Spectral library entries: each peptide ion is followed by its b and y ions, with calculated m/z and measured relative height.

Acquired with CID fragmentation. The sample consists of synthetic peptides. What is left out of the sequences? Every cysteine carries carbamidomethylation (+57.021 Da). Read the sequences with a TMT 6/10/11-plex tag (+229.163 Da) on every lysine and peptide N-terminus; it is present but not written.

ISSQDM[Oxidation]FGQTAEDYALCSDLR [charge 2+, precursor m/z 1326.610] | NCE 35
517.318   3 b3; 645.377   3 b4;
650.293   10 y5; 760.404   68 b5;
763.377   10 y6; 834.414   13 y7;
907.439   6 b6; 997.477   100 y8;
1054.508   6 b7; 1111.529   3 b8;
1112.504   26 y9; 1239.588   13 b9;
1241.547   13 y10; 1312.584   6 y11;
1340.635   3 b10; 1411.672   6 b11;
1413.631   13 y12; 1540.715   10 b12;
1541.690   6 y13; 1598.712   19 y14;
1655.742   39 b13; 1745.780   6 y15;
1818.805   3 b14; 1889.843   3 b15;
1892.815   23 y16

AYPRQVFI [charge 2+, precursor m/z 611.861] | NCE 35
279.170   19 y2; 301.207   42 b1;
359.216   47 b4^2+; 378.239   4 y3;
423.245   24 b5^2+; 461.761   2 y7^2+;
464.271   72 b2; 472.779   32 b6^2+;
506.297   4 y4; 546.314   100 b7^2+;
561.323   6 b3; 662.398   2 y5;
717.424   19 b4; 759.451   53 y6;
845.483   5 b5; 922.515   44 y7;
944.552   13 b6; 1091.620   3 b7

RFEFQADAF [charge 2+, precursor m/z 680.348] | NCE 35
405.229   1 b4^2+; 469.258   6 b5^2+;
504.777   3 b6^2+; 533.340   4 b2;
562.290   100 b7^2+; 597.809   31 b8^2+;
662.382   6 b3; 809.451   2 b4;
937.509   2 b5; 1008.546   2 b6;
1123.573   2 b7

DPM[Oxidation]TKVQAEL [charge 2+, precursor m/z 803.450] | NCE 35
345.197   73 b1; 442.250   2 b2;
460.240   2 y4; 524.299   6 b5^2+;
559.309   3 y5; 573.833   12 b6^2+;
582.828   1 y8^2+; 589.285   1 b3;
631.355   8 y9^2+; 637.863   33 b7^2+;
673.381   36 b8^2+; 690.333   2 b4;
737.902   100 b9^2+; 916.567   9 y6;
1017.614   5 y7; 1047.591   2 b5;
1146.659   5 b6; 1164.650   1 y8;
1261.702   50 y9